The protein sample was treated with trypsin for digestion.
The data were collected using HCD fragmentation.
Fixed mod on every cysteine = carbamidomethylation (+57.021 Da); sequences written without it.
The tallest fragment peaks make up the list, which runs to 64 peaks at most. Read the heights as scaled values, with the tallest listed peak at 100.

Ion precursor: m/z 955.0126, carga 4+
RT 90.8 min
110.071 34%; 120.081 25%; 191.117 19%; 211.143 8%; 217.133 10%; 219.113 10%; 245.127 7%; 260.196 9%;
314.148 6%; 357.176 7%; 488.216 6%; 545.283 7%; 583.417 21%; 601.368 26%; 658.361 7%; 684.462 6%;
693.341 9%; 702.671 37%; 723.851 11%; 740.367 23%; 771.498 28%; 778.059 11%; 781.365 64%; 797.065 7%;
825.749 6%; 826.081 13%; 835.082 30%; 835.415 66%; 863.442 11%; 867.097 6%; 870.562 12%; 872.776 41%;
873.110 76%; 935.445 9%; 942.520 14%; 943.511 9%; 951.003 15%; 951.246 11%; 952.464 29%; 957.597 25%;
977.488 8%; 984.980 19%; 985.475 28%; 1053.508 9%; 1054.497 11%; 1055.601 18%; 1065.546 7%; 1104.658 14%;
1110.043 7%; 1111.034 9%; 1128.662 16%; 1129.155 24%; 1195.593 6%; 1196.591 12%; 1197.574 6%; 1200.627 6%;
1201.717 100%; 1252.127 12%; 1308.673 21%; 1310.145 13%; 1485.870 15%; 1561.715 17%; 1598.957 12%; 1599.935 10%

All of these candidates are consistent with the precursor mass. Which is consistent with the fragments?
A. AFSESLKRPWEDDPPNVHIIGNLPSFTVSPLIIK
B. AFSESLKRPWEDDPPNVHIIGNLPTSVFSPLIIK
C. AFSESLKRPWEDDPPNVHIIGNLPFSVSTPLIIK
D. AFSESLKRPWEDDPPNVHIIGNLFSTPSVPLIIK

C, AFSESLKRPWEDDPPNVHIIGNLPFSVSTPLIIK.

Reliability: 99%
Matched peaks:
mz,ion
260.196,y2 +IK
583.417,y5 +PLI
684.462,y6 +T
771.498,y7 +S
870.562,y8 +V
957.597,y9 +S
1104.658,y10 +F
1201.717,y11 +P
601.368,y11(2+)
1485.870,y14 +GNL
1598.957,y15 +I
1128.662,y21(2+)
219.113,b2 +AF
723.851,b12(2+)
1561.715,b13 +D
781.365,b13(2+)
935.445,b16(2+) +PPN
984.980,b17(2+) +V
1053.508,b18(2+) +H
702.671,b18(3+)
1110.043,b19(2+) +I
740.367,b19(3+)
778.059,b20(3+) +I
797.065,b21(3+) +G
1252.127,b22(2+) +N
835.082,b22(3+)
1308.673,b23(2+) +L
872.776,b23(3+)
191.117,a2
211.143,internal LP
217.133,internal PF-CO
245.127,internal PF
545.283,internal PPNVH
110.071,imm. H
120.081,imm. F
835.415,b22(3+) isotope
873.110,b23(3+) isotope
985.475,b17(2+) isotope
1129.155,y21(2+) isotope